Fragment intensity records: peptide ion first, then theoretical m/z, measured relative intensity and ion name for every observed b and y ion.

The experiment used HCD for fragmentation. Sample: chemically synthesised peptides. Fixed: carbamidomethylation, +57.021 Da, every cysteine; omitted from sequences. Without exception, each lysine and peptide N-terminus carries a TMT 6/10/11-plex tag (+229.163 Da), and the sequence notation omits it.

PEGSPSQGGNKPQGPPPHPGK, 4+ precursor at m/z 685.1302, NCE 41
(265.679, 8) "y(3) 2+"
(334.208, 2) "y(4) 2+"
(376.276, 13) "y(1)"
(431.261, 4) "y(6) 2+"
(433.297, 22) "y(2)"
(456.266, 6) "b(2)"
(479.787, 2) "y(7) 2+"
(513.287, 4) "b(3)"
(530.350, 100) "y(3)"
(572.327, 4) "y(9) 2+"
(600.319, 28) "b(4)"
(667.409, 6) "y(4)"
(749.407, 47) "b(11) 2+"
(764.462, 13) "y(5)"
(784.404, 8) "b(6)"
(861.514, 9) "y(6)"
(861.962, 12) "b(13) 2+"
(890.473, 61) "b(14) 2+"
(912.462, 6) "b(7)"
(939.000, 2) "b(15) 2+"
(958.567, 2) "y(7)"
(969.484, 3) "b(8)"
(1026.505, 3) "b(9)"
(1140.548, 3) "b(10)"
(1240.700, 2) "y(10)"

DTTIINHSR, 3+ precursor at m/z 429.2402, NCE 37
(175.119, 45) "y(1)"
(200.109, 8) "y(3) 2+"
(257.130, 2) "y(4) 2+"
(262.151, 18) "y(2)"
(345.197, 13) "b(1)"
(399.210, 17) "y(3)"
(446.245, 32) "b(2)"
(513.253, 49) "y(4)"
(547.292, 100) "b(3)"
(626.337, 37) "y(5)"
(660.377, 30) "b(4)"
(739.421, 4) "y(6)"
(773.461, 4) "b(5)"
(887.504, 2) "b(6)"

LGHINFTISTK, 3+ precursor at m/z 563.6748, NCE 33
(269.171, 20) "b(3) 2+"
(325.713, 15) "b(4) 2+"
(376.276, 18) "y(1)"
(382.734, 81) "b(5) 2+"
(400.276, 9) "b(2)"
(456.269, 33) "b(6) 2+"
(477.323, 23) "y(2)"
(506.793, 17) "b(7) 2+"
(537.335, 51) "b(3)"
(564.355, 100) "y(3)"
(650.419, 14) "b(4)"
(677.440, 40) "y(4)"
(764.462, 7) "b(5)"
(778.487, 27) "y(5)"
(911.530, 3) "b(6)"
(925.556, 8) "y(6)"
(1039.599, 6) "y(7)"

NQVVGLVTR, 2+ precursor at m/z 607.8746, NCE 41
(175.119, 88) "y(1)"
(276.167, 13) "y(2)"
(344.213, 35) "b(1)"
(375.235, 7) "y(3)"
(472.272, 69) "b(2)"
(488.319, 3) "y(4)"
(545.341, 16) "y(5)"
(571.340, 58) "b(3)"
(644.409, 24) "y(6)"
(670.409, 28) "b(4)"
(727.430, 100) "b(5)"
(743.477, 18) "y(7)"
(840.514, 38) "b(6)"
(871.536, 16) "y(8)"
(939.582, 8) "b(7)"

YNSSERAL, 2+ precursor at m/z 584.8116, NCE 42
(132.102, 46) "y(1)"
(203.139, 36) "y(2)"
(359.240, 84) "y(3)"
(393.234, 66) "b(1)"
(483.746, 87) "b(6) 2+"
(488.283, 13) "y(4)"
(507.276, 78) "b(2)"
(519.264, 18) "b(7) 2+"
(575.315, 15) "y(5)"
(594.308, 87) "b(3)"
(662.347, 31) "y(6)"
(681.341, 100) "b(4)"
(776.390, 54) "y(7)"
(810.383, 94) "b(5)"

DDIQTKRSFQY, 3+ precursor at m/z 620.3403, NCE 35
(182.081, 11) "y(1)"
(310.140, 4) "y(2)"
(345.197, 24) "b(1)"
(460.224, 100) "b(2)"
(529.303, 7) "y(6) 2+"
(573.308, 26) "b(3)"
(579.827, 9) "y(7) 2+"
(580.340, 26) "b(6) 2+"
(643.856, 7) "y(8) 2+"
(658.390, 4) "b(7) 2+"
(700.398, 78) "y(9) 2+"
(757.912, 35) "y(10) 2+"
(775.441, 2) "b(9) 2+"
(802.414, 2) "b(5)"

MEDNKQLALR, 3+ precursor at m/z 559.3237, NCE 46
(175.119, 100) "y(1)"
(288.203, 9) "y(2)"
(359.240, 14) "y(3)"
(361.211, 24) "b(1)"
(472.324, 16) "y(4)"
(479.324, 2) "y(6) 2+"
(490.253, 21) "b(2)"
(536.345, 14) "y(7) 2+"
(538.794, 36) "b(5) 2+"
(593.859, 2) "y(8) 2+"
(600.383, 15) "y(5)"
(602.823, 39) "b(6) 2+"
(605.280, 52) "b(3)"
(658.380, 3) "y(9) 2+"
(659.365, 9) "b(7) 2+"
(694.884, 2) "b(8) 2+"
(719.323, 14) "b(4)"
(751.426, 5) "b(9) 2+"

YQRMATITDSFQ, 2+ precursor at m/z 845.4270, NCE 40
(147.076, 86) "y(1)"
(294.145, 24) "y(2)"
(393.234, 21) "b(1)"
(490.763, 26) "b(6) 2+"
(521.292, 15) "b(2)"
(547.305, 10) "b(7) 2+"
(597.829, 9) "b(8) 2+"
(655.342, 100) "b(9) 2+"
(677.393, 9) "b(3)"
(698.858, 11) "b(10) 2+"
(808.434, 4) "b(4)"
(879.471, 4) "b(5)"
(980.518, 10) "b(6)"
(1309.677, 24) "b(9)"

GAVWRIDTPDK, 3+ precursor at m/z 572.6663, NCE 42
(287.192, 9) "b(1)"
(294.681, 10) "y(3) 2+"
(358.229, 36) "b(2)"
(376.276, 97) "y(1)"
(400.242, 30) "b(5) 2+"
(456.784, 4) "b(6) 2+"
(457.297, 86) "b(3)"
(491.303, 20) "y(2)"
(514.298, 100) "b(7) 2+"
(564.822, 5) "b(8) 2+"
(588.355, 56) "y(3)"
(630.351, 2) "y(8) 2+"
(643.377, 19) "b(4)"
(670.862, 21) "b(10) 2+"
(689.403, 36) "y(4)"
(715.404, 2) "y(10) 2+"
(799.478, 3) "b(5)"
(804.430, 11) "y(5)"
(917.514, 5) "y(6)"
(1027.589, 4) "b(7)"
(1340.716, 2) "b(10)"

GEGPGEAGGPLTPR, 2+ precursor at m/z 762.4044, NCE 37
(175.119, 21) "y(1)"
(272.172, 45) "y(2)"
(287.192, 27) "b(1)"
(373.219, 11) "y(3)"
(416.234, 70) "b(2)"
(473.256, 40) "b(3)"
(486.303, 1) "y(4)"
(570.308, 4) "b(4)"
(583.356, 12) "y(5)"
(627.330, 20) "b(5)"
(640.378, 9) "y(6)"
(697.399, 17) "y(7)"
(756.373, 57) "b(6)"
(768.436, 52) "y(8)"
(827.410, 25) "b(7)"
(884.431, 26) "b(8)"
(897.479, 8) "y(9)"
(941.453, 100) "b(9)"
(954.500, 8) "y(10)"
(1038.505, 5) "b(10)"
(1051.553, 28) "y(11)"
(1108.575, 62) "y(12)"
(1151.589, 18) "b(11)"
(1237.617, 11) "y(13)"
(1252.637, 13) "b(12)"

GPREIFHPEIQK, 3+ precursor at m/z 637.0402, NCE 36
(252.671, 3) "y(2) 2+"
(287.192, 3) "b(1)"
(309.213, 3) "y(3) 2+"
(335.198, 5) "b(4) 2+"
(376.276, 61) "y(1)"
(391.740, 7) "b(5) 2+"
(422.260, 59) "y(5) 2+"
(465.274, 17) "b(6) 2+"
(490.790, 5) "y(6) 2+"
(504.334, 74) "y(2)"
(533.803, 83) "b(7) 2+"
(582.330, 12) "b(8) 2+"
(617.418, 83) "y(3)"
(646.851, 48) "b(9) 2+"
(669.388, 5) "b(4)"
(703.393, 13) "b(10) 2+"
(746.461, 42) "y(4)"
(767.422, 12) "b(11) 2+"
(782.472, 8) "b(5)"
(811.964, 5) "y(11) 2+"
(843.514, 100) "y(5)"
(929.541, 42) "b(6)"
(980.573, 3) "y(6)"
(1066.599, 95) "b(7)"
(1292.695, 6) "b(9)"